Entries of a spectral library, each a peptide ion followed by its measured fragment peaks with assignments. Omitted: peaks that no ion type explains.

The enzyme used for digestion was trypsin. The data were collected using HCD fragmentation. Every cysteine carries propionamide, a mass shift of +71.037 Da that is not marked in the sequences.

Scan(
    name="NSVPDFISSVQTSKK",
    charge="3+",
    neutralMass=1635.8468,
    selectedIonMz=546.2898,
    productMz=np.array([120.081, 129.102, 130.086, 147.112, 159.113, 174.087, 184.072, 185.056, 185.092, 187.107, 202.082, 213.087, 216.135, 228.135, 263.103, 275.207, 283.140, 284.124, 301.151, 360.155, 362.239, 445.241, 463.289, 473.239, 560.271, 573.333, 574.323, 591.344, 668.860, 690.417, 777.443, 846.467, 864.478, 977.563, 1124.630, 1239.657]),
    i=np.array([36, 37, 8, 16, 10, 34, 21, 6, 24, 6, 44, 80, 8, 5, 7, 5, 29, 10, 30, 79, 8, 22, 15, 13, 5, 6, 6, 14, 11, 8, 21, 7, 100, 28, 22, 17]),
    ion=["immonium F", "y(1)-H2O", "y(1)-NH3", "y(1)", "int(SV-CO)", "a(2)", "b(2)-H2O", "b(2)-NH3", "int(PD-CO)", "int(SV)", "b(2)", "int(PD)", "int(SK)", "int(VQ)", "int(DF)", "y(2)", "b(3)-H2O", "b(3)-NH3", "b(3)", "int(PDF)", "y(3)", "int(QTSK)", "y(4)", "int(PDFI)", "int(PDFIS)", "y(5)-H2O", "y(5)-NH3", "y(5)", "y(12)++", "y(6)", "y(7)", "y(8)-H2O", "y(8)", "y(9)", "y(10)", "y(11)"]
)
ID confidence: 0.99